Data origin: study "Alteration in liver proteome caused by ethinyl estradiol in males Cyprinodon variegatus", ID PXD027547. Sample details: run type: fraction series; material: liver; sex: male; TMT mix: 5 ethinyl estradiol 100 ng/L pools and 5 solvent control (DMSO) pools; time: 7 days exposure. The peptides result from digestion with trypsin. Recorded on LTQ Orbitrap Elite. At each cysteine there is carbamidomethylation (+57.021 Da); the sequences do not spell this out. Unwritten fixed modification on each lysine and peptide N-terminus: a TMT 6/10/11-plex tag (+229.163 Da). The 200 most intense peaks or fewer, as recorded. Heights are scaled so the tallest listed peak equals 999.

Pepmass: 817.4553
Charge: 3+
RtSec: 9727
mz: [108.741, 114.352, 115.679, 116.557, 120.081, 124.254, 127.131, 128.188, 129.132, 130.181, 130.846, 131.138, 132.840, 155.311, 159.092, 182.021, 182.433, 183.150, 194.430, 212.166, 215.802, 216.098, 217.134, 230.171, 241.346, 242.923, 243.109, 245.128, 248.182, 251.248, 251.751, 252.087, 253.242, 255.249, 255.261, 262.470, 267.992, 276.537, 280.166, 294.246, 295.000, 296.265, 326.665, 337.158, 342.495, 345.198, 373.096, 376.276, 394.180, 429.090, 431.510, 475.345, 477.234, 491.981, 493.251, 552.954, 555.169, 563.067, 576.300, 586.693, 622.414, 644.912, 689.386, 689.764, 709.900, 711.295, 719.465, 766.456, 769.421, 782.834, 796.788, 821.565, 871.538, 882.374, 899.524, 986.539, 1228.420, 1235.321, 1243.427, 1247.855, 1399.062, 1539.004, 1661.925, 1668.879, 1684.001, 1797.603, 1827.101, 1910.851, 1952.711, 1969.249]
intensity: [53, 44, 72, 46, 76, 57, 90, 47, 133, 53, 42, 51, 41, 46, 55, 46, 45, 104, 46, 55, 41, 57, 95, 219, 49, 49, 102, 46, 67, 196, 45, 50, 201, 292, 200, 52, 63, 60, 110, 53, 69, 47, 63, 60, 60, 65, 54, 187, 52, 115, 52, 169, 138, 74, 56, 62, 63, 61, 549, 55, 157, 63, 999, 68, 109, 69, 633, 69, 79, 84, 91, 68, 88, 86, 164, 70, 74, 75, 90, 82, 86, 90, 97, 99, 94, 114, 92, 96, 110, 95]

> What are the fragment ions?
| m/z | ion |
|---|---|
| 120.081 | imm F |
| 127.131 | reporter |
| 129.132 | reporter |
| 131.138 | reporter |
| 230.171 | cleaved tag |
| 376.276 | y(1) |
| 475.345 | y(2) |
| 477.234 | b(2) |
| 576.300 | b(3) |
| 622.414 | y(3) |
| 689.386 | b(4) |
| 719.465 | y(4) |
| 899.524 | b(6) |

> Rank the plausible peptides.
CSVLPLSQNQEFVPFVK (0.99)

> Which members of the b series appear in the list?
b2, b3, b4 and b6.

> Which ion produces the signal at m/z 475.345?
The peak at m/z 475.345 belongs to y(2), i.e. the last 2 residues (VK), charge 1+.

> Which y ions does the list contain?
y1, y2, y3 and y4.